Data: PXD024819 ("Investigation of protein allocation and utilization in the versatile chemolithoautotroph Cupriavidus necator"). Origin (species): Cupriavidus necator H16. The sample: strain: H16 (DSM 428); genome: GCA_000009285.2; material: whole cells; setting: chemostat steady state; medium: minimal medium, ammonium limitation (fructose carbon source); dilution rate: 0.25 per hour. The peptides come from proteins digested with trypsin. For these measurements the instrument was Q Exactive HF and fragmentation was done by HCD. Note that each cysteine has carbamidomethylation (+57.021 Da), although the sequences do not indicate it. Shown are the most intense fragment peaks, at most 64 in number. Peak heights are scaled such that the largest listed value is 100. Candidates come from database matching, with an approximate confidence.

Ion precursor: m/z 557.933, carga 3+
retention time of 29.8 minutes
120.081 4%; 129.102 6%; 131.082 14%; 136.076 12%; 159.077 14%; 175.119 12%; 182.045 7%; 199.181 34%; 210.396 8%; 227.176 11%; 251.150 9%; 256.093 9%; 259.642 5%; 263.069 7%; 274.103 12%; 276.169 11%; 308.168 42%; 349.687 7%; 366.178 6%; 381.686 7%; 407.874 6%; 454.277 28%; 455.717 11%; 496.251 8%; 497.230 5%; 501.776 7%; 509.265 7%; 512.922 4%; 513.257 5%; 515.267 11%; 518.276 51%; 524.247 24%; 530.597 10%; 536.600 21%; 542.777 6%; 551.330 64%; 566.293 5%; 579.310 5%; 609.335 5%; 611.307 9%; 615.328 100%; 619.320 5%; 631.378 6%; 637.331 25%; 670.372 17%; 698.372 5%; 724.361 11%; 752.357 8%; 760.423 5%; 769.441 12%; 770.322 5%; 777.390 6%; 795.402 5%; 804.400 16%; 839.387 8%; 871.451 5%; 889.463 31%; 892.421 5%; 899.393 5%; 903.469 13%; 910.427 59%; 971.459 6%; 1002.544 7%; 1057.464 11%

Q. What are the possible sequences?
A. ASDLHLSADM(+15.99)PPM(+15.99)VR
Estimated confidence: 99%

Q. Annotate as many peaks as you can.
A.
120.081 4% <none>; 129.102 6% <none>; 131.082 14% <a2>; 136.076 12% <none>; 159.077 14% <b2>; 175.119 12% <y1>; 182.045 7% <none>; 199.181 34% <none>; 210.396 8% <none>; 227.176 11% <none>; 251.150 9% <int. LH>; 256.093 9% <b3-H2O>; 259.642 5% <y4²⁺>; 263.069 7% <int. DM(+15.99)>; 274.103 12% <b3>; 276.169 11% <y5-CH4SO²⁺>; 308.168 42% <y5²⁺>; 349.687 7% <y6-CH4SO²⁺>; 366.178 6% <int. DLH>; 381.686 7% <y6²⁺>; 407.874 6% <none>; 454.277 28% <y4-CH4SO>; 455.717 11% <b9²⁺>; 496.251 8% <a5>; 497.230 5% <none>; 501.776 7% <none>; 509.265 7% <none>; 512.922 4% <none>; 513.257 5% <none>; 515.267 11% <none>; 518.276 51% <y4>; 524.247 24% <b5>; 530.597 10% <none>; 536.600 21% <prec-CH4SO³⁺>; 542.777 6% <none>; 551.330 64% <y5-CH4SO>; 566.293 5% <none>; 579.310 5% <none>; 609.335 5% <a6>; 611.307 9% <none>; 615.328 100% <y5>; 619.320 5% <b6-H2O>; 631.378 6% <none>; 637.331 25% <b6>; 670.372 17% <none>; 698.372 5% <none>; 724.361 11% <b7>; 752.357 8% <none>; 760.423 5% <none>; 769.441 12% <none>; 770.322 5% <none>; 777.390 6% <b8-H2O>; 795.402 5% <b8>; 804.400 16% <none>; 839.387 8% <none>; 871.451 5% <none>; 889.463 31% <none>; 892.421 5% <b9-H2O>; 899.393 5% <none>; 903.469 13% <none>; 910.427 59% <b9>; 971.459 6% <y9-CH4SO>; 1002.544 7% <none>; 1057.464 11% <b10>

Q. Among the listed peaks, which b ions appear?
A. b2, b3, b5, b6, b7, b8, b9 and b10.

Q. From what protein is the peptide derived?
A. Type IV pilus twitching motility protein PilT (pilT, Q0K742), residues 15 to 29.

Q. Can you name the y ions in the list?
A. y1, y4, y5 and y6.